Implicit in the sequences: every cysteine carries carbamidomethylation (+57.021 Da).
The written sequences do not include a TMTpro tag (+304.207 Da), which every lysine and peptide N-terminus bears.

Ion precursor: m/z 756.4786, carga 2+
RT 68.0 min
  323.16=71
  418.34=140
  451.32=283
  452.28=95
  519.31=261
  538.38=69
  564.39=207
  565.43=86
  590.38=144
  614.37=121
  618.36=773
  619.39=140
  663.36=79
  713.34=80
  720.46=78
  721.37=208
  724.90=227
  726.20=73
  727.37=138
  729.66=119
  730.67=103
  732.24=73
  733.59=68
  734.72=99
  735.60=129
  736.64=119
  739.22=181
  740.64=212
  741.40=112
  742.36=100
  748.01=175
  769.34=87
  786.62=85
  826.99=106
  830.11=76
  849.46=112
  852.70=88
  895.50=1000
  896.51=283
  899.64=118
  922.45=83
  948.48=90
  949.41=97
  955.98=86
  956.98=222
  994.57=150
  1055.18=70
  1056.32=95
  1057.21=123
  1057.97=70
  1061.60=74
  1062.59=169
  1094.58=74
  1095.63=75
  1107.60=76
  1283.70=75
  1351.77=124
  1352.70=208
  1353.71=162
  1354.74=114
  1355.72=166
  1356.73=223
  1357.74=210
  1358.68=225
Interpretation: LTAMQVLK
Probability correct: 0.99
Close rivals: none in contention
Theoretical neutral mass: 1510.9402 Da; Intensity explained: 20%; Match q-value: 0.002; From protein: Ribosomal protein S6 kinase alpha-2 (RPS6KA2, Q15349); Residues: 661-668; Protein's organism: Homo sapiens; Neutral mass: 1510.943 Da; Stretches of unproven order: none
Fragment annotation:
451.32: y1
519.31: b2
721.37: b4
564.39: y2
590.38: b3
418.34: b1
849.46: b5
452.28: y1 isotope
948.48: b6
565.43: y2 isotope
922.45: y5
663.36: y3
1094.58: y7
1061.60: b7

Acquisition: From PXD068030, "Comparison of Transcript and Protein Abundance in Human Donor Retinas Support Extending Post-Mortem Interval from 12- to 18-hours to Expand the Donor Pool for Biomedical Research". The material is from Homo sapiens. Experimental condition: material: retina (macular punch inferior to fovea); mixed in multiplex: post-mortem interval 12 h and 18 h, 7 donors; fraction: high pH fraction 35% acetonitrile. Cleavage enzyme: trypsin. These are CID spectra acquired on Orbitrap Eclipse. Fragments were measured at unit resolution, so match them within 0.5 m/z.